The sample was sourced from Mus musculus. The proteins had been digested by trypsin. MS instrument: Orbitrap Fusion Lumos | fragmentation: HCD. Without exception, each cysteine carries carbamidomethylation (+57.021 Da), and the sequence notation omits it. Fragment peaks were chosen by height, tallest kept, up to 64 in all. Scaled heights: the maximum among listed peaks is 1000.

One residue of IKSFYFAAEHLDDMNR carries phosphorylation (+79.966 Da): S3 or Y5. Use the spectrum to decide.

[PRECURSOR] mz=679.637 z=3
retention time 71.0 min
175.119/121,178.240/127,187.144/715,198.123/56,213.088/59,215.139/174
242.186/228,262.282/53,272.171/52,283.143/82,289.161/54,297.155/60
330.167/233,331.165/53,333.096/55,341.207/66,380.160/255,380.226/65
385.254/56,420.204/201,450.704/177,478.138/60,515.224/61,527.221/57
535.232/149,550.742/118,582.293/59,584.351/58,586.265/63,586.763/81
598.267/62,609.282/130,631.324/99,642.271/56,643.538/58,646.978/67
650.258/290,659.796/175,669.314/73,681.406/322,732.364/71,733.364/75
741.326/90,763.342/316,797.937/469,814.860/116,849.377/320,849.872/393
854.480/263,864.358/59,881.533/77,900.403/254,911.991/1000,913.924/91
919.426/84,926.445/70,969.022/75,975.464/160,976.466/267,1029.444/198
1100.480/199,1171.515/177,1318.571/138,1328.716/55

The modification lies on S3, hence IKS[Phospho]FYFAAEHLDDMNR. Evidence: y12++ at 741.326 and y13++ at 814.860. Fits S3. Does not fit Y5.

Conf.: near certain, 99%
Ion assignments: y1 (175.12); y2 (289.16); y3 (420.20); y4 (535.23); y5 (650.26); y6 (763.34); y7 (900.40); y7++ (450.70); y8 (1029.44); y8++ (515.22); y9 (1100.48); y9++ (550.74); y10 (1171.52); y10++ (586.27); y11 (1318.57); y11++ (659.80); y12++ (741.33); y13++ (814.86); b2 (242.19); y14-H3PO4++ (849.38); precursor-H3PO4+++ (646.98); internal-S[Phospho]FY (478.14); y10++ iso1 (586.76); y14-H3PO4++ iso1 (849.87)